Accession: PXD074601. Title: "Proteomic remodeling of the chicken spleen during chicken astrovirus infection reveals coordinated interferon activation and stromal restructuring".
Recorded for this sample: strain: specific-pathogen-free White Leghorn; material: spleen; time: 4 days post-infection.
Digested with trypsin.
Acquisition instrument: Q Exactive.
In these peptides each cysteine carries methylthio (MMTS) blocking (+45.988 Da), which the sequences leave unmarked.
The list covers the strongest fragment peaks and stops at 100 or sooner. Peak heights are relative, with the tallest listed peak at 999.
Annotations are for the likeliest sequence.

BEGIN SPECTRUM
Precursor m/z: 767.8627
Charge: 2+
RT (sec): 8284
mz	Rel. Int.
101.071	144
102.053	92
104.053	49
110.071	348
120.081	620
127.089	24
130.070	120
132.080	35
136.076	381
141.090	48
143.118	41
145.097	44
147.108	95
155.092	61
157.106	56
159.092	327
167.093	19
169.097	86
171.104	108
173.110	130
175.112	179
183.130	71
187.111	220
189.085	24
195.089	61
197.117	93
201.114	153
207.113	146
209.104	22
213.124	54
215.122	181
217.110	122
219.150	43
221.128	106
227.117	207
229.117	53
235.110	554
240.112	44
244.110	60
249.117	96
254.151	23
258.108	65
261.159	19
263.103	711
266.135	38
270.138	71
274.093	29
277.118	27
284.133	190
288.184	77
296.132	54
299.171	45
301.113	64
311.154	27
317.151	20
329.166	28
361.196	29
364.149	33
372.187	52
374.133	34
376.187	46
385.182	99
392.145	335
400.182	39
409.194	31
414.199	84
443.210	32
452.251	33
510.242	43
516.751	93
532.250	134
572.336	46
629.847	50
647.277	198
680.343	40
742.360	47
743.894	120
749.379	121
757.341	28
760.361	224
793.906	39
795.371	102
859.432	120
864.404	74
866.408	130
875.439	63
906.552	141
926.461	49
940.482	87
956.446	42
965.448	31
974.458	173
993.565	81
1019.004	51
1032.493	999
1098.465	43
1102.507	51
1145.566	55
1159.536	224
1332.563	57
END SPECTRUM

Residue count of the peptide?
Length: 14 residues.

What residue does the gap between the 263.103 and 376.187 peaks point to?
Peak-to-peak difference 113.084; matches leucine or isoleucine (L/I), residue mass 113.084.

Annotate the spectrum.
{"y2 +HA": 227.117, "y3 +G": 284.133, "y4 +T": 385.182, "y5 +F": 532.250, "y6 +D": 647.277, "y7 +I": 760.361, "y8 +V": 859.432, "y9 +D": 974.458, "y10 +Q": 1102.507, "y11 +G": 1159.536, "b2 +FD": 263.103, "b3 +L": 376.187, "y2-18": 209.104, "y7-18": 742.360, "y9-18": 956.446, "b7-18": 757.341, "a2": 235.110, "int. LGQ": 299.171, "int. GQD": 301.113, "int. DFT": 364.149, "int. GQDV": 400.182, "int. DLGQ": 414.199, "int. DVID": 443.210, "imm. Q": 101.071, "imm. H": 110.071, "imm. F": 120.081}

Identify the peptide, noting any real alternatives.
FDLGQDVIDFTGHA (99%)

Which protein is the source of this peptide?
Rab GDP dissociation inhibitor (GDI1, A0A8V0XWE1), residues 175 to 188; number of other genes with the same peptide: 1.

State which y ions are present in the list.
y2, y3, y4, y5, y6, y7, y8, y9, y10 and y11.

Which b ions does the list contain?
b2 and b3.

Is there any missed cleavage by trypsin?
No.